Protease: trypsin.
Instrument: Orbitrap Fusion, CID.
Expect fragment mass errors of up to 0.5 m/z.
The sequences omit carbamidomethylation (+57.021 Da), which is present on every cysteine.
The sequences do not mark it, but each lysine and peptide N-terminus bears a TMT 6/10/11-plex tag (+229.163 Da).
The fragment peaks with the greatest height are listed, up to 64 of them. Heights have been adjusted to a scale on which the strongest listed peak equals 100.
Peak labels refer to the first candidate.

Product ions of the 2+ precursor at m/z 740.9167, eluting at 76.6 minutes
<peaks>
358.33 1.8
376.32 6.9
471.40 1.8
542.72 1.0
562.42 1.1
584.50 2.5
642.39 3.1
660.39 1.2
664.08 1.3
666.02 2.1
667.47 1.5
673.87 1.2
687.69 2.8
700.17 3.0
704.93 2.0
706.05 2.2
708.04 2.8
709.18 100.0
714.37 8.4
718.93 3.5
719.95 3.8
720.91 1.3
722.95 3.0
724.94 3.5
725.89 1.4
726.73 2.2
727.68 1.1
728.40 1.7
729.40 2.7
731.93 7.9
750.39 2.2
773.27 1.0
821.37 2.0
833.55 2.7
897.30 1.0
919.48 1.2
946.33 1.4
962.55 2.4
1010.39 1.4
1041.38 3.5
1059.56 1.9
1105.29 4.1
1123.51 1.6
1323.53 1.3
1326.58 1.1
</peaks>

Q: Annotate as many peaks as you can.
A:
  714.37 b4-NH3
  731.93 parent-H2O^2
  376.32 y1
  584.50 b3
  962.55 a7
  750.39 y5

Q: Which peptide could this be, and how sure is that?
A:
1. QLLM(+15.99)GMADK - 0.99